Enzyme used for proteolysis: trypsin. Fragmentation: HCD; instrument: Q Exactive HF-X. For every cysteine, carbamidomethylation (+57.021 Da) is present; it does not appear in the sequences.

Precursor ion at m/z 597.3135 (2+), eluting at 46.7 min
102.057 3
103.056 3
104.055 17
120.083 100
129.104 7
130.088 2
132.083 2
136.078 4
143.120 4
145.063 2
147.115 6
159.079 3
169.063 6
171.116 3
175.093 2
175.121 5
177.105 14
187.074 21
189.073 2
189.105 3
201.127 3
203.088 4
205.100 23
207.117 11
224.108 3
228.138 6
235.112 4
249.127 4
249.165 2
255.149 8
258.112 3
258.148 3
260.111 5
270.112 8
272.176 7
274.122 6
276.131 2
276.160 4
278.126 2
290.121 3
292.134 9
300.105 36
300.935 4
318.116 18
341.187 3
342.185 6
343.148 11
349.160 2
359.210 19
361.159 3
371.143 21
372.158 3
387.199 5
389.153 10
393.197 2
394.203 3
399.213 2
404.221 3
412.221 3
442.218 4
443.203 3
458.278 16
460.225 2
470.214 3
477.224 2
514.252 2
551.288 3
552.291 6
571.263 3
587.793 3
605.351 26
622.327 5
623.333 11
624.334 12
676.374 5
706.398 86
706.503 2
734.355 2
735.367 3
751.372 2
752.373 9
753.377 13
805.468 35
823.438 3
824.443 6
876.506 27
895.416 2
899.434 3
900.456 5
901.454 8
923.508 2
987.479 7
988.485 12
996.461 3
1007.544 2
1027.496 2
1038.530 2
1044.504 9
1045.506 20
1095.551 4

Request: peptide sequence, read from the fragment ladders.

Taking the precursor at m/z 597.3135 with its charge of 2+, we get a neutral mass of 1192.612 Da.

y series from the C-terminal end, starting value H2O + H+ (19.018):
y1 175.121: +156.103 = R
y2 272.176: +97.055 = P
y3 359.210: +87.034 = S
y4 458.278: +99.068 = V
y5 605.351: +147.073 = F
y6 706.398: +101.047 = T
y7 805.468: +99.070 = V
y8 876.506: +71.038 = A
y9 1007.544: +131.038 = M
Beyond the last y ion, up to the whole peptide (MH+): 186.08 = a gap that fits W, or A + D, or E + G (order open)

Starting from a proton (1.007), the b series reads from the N-terminus:
b(n) 187.074: +186.067 = a gap that fits W, or A + D, or E + G (order open)
b(n) 318.116: +131.042 = M
b(n) 389.153: +71.037 = A

Reading, N- to C-terminus: [186.067]MAVTFVSPR (unresolved stretches are given as masses).

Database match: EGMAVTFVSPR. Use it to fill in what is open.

EG accounts for the 186.067 gap (calc. 186.064).
Whole peptide: calculated 1192.591 Da, measured 1192.612.

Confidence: very strong
Fragment matches: 120.083 = imm F, 706.398 = y6, 300.105 = b3-H2O, 805.468 = y7, 876.506 = y8, 605.351 = y5, 371.143 = b4-H2O, 187.074 = b2, 359.210 = y3, 318.116 = b3, 104.055 = imm M, 458.278 = y4, 389.153 = b4, 255.149 = y2-NH3, 272.176 = y2, 342.185 = y3-NH3, 169.063 = b2-H2O, 175.121 = y1, 260.111 = GMA internal, 143.120 = AV-CO internal, 203.088 = MA internal, 249.127 = TF internal, 361.159 = a4, 201.127 = VT internal, 102.057 = a1, 571.263 = b6-H2O, 470.214 = b5-H2O, 159.079 = a2, 290.121 = a3, 171.116 = AV internal, 175.093 = MA-CO internal, 189.073 = GM internal, 1007.544 = y9